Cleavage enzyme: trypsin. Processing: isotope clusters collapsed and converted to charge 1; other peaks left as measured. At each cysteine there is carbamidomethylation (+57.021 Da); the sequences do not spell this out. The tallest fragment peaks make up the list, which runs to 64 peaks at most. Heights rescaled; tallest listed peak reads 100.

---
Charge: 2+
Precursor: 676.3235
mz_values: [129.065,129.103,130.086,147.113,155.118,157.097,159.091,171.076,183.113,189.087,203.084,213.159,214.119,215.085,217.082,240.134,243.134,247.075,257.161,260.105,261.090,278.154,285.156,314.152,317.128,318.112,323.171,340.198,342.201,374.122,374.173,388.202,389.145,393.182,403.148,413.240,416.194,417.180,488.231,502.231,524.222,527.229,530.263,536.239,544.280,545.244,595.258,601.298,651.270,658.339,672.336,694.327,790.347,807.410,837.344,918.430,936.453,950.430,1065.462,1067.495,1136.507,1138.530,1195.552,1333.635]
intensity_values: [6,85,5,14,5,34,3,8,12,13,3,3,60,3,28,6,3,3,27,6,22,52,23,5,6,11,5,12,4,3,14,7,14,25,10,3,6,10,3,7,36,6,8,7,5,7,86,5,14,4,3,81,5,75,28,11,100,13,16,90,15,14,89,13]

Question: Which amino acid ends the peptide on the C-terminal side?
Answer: That is lysine (K).

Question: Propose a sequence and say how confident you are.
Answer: {"GVGAMEIVAMDMK": 0.99}

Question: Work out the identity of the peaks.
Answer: 129.065 int. GA, 129.103 a2+, 130.086 y1-NH3+, 147.113 y1+, 157.097 b2+, 203.084 int. AM, 213.159 int. IV, 214.119 b3+, 243.134 int. EI, 247.075 int. MD, 257.161 a4+, 260.105 int. GAM, 261.090 int. ME, 278.154 y2+, 285.156 b4+, 318.112 int. AMD, 342.201 int. EIV, 374.173 int. MEI, 388.202 a5+, 393.182 y3+, 413.240 int. EIVA, 416.194 b5+, 417.180 int. VAMD, 524.222 y4+, 527.229 b6-H2O+, 545.244 b6+, 595.258 y5+, 694.327 y6+, 807.410 y7+, 936.453 y8+, 1067.495 y9+, 1138.530 y10+, 1195.552 y11+